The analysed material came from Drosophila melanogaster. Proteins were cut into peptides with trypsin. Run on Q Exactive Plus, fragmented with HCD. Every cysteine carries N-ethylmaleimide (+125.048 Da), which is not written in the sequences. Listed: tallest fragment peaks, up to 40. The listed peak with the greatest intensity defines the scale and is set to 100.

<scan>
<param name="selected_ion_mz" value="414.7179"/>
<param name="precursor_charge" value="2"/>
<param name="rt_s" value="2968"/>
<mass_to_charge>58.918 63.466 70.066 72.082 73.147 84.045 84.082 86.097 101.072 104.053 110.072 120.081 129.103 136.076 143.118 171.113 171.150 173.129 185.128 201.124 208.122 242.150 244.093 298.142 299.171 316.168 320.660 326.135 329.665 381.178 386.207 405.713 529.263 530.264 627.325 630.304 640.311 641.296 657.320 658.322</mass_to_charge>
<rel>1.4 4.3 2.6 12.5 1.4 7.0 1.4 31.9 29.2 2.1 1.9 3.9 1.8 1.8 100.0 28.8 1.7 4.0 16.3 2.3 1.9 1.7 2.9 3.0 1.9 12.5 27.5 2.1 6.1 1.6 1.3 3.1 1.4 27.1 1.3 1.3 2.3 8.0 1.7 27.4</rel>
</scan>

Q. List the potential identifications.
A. GLQDVMR[+10.0083]
ID confidence: almost certain, 98%

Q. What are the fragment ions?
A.
- 185.128: y1
- 316.168: y2
- 530.264: y4
- 658.322: y5
- 329.665: y5^2+
- 386.207: y6^2+
- 171.113: b2
- 299.171: b3
- 640.311: y5-H2O
- 641.296: y5-NH3
- 320.660: y5-H2O^2+
- 143.118: a2
- 405.713: prec-H2O^2+
- 242.150: int LQ
- 244.093: int QD
- 72.082: Imm-V
- 84.045: Imm-Q-NH3
- 86.097: Imm-L/I
- 101.072: Imm-Q
- 104.053: Imm-M

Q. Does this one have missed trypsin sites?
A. Missed cleavages: none.

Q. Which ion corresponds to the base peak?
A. The m/z 143.118 peak is a2, meaning the first 2 residues (GL), charge 1+, minus CO.

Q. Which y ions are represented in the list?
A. y1, y2, y4, y5 and y6.